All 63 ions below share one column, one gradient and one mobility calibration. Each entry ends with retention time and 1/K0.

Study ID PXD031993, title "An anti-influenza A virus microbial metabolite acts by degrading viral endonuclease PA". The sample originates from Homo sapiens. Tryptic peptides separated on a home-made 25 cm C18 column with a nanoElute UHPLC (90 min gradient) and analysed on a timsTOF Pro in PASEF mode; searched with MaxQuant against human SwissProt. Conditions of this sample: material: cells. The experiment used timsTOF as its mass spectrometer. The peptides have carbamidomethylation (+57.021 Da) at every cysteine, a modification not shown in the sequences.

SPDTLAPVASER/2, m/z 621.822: 25.7 min, 1/K0 0.945
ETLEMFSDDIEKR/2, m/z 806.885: 47.9 min, 1/K0 1.088
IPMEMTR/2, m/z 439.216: 24.6 min, 1/K0 0.810
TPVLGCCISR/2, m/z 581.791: 30.2 min, 1/K0 0.905
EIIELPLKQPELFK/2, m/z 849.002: 70.9 min, 1/K0 1.117
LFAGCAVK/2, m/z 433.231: 23.5 min, 1/K0 0.789
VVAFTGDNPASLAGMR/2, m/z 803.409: 56.3 min, 1/K0 1.063
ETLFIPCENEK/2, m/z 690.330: 45.0 min, 1/K0 0.990
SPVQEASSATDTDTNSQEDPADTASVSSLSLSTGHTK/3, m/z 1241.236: 42.2 min, 1/K0 1.119
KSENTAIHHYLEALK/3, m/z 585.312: 30.6 min, 1/K0 0.926
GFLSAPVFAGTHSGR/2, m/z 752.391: 50.7 min, 1/K0 1.120
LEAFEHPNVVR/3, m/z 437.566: 29.9 min, 1/K0 0.810
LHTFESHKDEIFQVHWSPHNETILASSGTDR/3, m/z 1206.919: 47.6 min, 1/K0 1.199
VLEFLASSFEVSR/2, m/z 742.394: 75.9 min, 1/K0 1.021
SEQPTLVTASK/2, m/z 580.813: 19.3 min, 1/K0 0.913
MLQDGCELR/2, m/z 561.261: 21.6 min, 1/K0 0.901
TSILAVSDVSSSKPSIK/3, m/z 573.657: 40.5 min, 1/K0 0.875
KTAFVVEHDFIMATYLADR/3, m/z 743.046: 67.4 min, 1/K0 0.946
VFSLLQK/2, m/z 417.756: 44.9 min, 1/K0 0.775
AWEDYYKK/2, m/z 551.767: 24.0 min, 1/K0 0.891
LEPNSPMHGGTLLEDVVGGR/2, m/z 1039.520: 60.0 min, 1/K0 1.200
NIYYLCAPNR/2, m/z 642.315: 40.8 min, 1/K0 0.945
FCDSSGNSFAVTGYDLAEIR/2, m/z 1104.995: 68.6 min, 1/K0 1.217
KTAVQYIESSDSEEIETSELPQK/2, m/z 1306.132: 46.5 min, 1/K0 1.329
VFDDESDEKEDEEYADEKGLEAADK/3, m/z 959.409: 33.1 min, 1/K0 1.032
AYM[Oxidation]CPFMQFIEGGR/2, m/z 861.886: 78.2 min, 1/K0 1.087
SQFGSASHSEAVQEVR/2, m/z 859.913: 16.7 min, 1/K0 1.090
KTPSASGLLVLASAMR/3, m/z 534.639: 65.4 min, 1/K0 0.884
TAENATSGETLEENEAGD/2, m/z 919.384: 21.8 min, 1/K0 1.106
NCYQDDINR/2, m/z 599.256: 13.3 min, 1/K0 0.902
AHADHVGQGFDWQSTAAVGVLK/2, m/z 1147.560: 52.4 min, 1/K0 1.289
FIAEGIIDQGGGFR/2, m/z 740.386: 61.0 min, 1/K0 1.025
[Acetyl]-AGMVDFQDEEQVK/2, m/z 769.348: 57.0 min, 1/K0 1.072
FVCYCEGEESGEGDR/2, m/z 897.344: 23.2 min, 1/K0 1.071
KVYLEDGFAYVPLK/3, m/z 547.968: 61.0 min, 1/K0 0.891
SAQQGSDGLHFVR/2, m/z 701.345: 24.0 min, 1/K0 1.051
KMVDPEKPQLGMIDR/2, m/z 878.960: 33.0 min, 1/K0 1.112
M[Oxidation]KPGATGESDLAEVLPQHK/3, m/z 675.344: 32.5 min, 1/K0 0.927
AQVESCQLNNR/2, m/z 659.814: 10.5 min, 1/K0 0.965
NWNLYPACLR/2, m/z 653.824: 60.1 min, 1/K0 0.973
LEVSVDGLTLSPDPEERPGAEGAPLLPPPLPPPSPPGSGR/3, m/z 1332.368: 81.7 min, 1/K0 1.174
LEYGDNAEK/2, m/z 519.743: 11.0 min, 1/K0 0.853
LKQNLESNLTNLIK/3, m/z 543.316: 52.6 min, 1/K0 0.792
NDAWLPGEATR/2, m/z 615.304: 38.9 min, 1/K0 0.927
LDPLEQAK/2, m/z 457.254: 24.6 min, 1/K0 0.812
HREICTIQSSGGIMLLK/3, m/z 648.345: 43.7 min, 1/K0 0.950
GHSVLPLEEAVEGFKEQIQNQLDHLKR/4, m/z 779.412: 84.8 min, 1/K0 1.009
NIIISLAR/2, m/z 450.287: 71.8 min, 1/K0 0.812
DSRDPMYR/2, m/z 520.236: 10.2 min, 1/K0 0.857
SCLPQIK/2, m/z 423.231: 25.2 min, 1/K0 0.784
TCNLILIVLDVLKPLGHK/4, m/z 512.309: 89.8 min, 1/K0 0.800
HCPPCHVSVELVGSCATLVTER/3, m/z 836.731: 45.0 min, 1/K0 0.986
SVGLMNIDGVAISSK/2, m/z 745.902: 60.8 min, 1/K0 1.031
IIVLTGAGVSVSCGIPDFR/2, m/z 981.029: 78.2 min, 1/K0 1.286
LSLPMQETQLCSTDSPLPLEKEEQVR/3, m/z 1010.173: 65.9 min, 1/K0 1.063
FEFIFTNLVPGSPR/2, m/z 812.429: 85.0 min, 1/K0 1.067
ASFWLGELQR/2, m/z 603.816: 64.8 min, 1/K0 0.930
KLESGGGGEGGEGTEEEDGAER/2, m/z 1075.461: 7.9 min, 1/K0 1.144
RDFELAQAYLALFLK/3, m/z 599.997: 88.2 min, 1/K0 0.890
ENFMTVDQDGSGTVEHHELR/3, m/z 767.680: 32.4 min, 1/K0 0.945
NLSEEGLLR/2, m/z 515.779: 36.2 min, 1/K0 0.835
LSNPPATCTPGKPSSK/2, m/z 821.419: 10.2 min, 1/K0 1.056
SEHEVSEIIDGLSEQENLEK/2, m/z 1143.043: 58.4 min, 1/K0 1.241